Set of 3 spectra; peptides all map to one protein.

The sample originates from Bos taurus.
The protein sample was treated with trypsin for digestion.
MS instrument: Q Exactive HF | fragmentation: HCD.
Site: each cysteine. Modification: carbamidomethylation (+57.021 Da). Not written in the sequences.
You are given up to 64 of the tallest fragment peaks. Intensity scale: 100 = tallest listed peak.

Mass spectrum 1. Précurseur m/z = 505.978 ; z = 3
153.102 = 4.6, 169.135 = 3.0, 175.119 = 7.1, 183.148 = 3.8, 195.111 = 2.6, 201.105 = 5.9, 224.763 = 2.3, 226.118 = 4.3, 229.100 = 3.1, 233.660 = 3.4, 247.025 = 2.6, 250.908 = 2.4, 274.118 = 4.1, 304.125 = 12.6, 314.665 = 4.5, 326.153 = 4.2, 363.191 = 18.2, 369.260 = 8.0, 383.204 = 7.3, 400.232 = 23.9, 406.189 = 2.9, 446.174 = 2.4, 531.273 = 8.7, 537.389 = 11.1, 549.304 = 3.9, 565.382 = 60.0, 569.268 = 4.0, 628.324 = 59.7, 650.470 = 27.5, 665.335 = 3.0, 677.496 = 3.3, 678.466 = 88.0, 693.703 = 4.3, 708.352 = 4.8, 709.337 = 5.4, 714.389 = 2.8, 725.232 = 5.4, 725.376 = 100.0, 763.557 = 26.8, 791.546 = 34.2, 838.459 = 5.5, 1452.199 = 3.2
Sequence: RVLPVILPPMPQR
How sure: 99%
Fragment ions: 725.38 y6, 678.47 b6, 565.38 b5, 628.32 y5, 791.55 b7, 650.47 a6, 763.56 a7, 400.23 y3, 363.19 y6^2, 537.39 a5, 531.27 y4, 369.26 b3, 383.20 y3-NH3, 175.12 y1, 201.11 int PM-CO, 838.46 y7, 708.35 y6-NH3, 314.67 y5^2, 226.12 int PQ, 326.15 int PPM, 233.66 b4^2, 229.10 int PM, 195.11 int PP

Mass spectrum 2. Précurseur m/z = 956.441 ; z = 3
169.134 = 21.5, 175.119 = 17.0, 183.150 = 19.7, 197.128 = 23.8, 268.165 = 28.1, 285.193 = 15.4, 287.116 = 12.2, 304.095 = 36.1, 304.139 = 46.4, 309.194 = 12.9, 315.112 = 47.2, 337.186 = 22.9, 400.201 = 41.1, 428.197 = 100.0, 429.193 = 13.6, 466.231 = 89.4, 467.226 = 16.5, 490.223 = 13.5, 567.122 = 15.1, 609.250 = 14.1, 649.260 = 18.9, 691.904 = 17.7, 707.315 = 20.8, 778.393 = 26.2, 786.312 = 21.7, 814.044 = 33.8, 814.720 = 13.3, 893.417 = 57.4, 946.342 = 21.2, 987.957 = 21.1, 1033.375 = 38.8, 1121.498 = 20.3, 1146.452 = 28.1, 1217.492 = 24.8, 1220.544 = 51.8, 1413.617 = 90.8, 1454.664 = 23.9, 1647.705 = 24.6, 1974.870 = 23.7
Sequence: LPGCPPGVDPMVSFPVALSCHCGPCR
How sure: 90%
Fragment ions: 428.20 b4, 1413.62 y12, 466.23 int PPGVD, 893.42 b9, 1220.54 y22^2, 315.11 int PGC, 400.20 a4, 1033.38 y8, 1146.45 y9, 268.17 b3, 778.39 b8, 1217.49 y10, 1647.71 y14, 1454.66 b14, 197.13 int PV, 1974.87 y17, 786.31 y6, 169.13 int PV-CO, 946.34 y7, 987.96 y17^2, 707.32 y12^2, 1121.50 b11, 183.15 a2, 649.26 y5, 175.12 y1, 609.25 y10^2

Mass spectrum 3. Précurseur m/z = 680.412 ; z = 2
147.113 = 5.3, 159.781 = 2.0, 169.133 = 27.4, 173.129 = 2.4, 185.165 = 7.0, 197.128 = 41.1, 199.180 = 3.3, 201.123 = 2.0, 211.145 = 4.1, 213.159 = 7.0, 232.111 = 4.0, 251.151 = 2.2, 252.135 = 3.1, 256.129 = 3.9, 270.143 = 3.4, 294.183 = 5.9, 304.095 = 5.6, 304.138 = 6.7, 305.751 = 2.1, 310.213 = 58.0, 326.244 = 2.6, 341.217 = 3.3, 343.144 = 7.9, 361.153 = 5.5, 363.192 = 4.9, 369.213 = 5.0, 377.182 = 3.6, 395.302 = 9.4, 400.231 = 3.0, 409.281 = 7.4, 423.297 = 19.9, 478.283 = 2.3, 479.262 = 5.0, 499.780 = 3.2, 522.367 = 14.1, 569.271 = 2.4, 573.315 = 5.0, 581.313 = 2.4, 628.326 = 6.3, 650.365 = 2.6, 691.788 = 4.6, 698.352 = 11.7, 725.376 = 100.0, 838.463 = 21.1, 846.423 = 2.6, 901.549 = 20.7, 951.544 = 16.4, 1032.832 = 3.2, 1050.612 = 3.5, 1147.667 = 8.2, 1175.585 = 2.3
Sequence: VLPVILPPMPQR
How sure: 99%
Fragment ions: 725.38 y6, 310.21 b3, 197.13 int PV, 169.13 int PV-CO, 838.46 y7, 423.30 int LPVI, 951.54 y8, 522.37 b5, 1147.67 y10, 409.28 b4, 213.16 b2, 185.17 a2, 628.33 y5, 363.19 y6^2, 211.15 int LP, 1050.61 y9, 400.23 y3, 326.24 int VIL

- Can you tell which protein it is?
  Lutropin subunit beta (LHB, P04651).

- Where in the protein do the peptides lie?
  RVLPVILPPMPQR (63-75), VLPVILPPMPQR (64-75), LPGCPPGVDPMVSFPVALSCHCGPCR (89-114).

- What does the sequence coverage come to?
  covered=39; length=141 residues; coverage=28%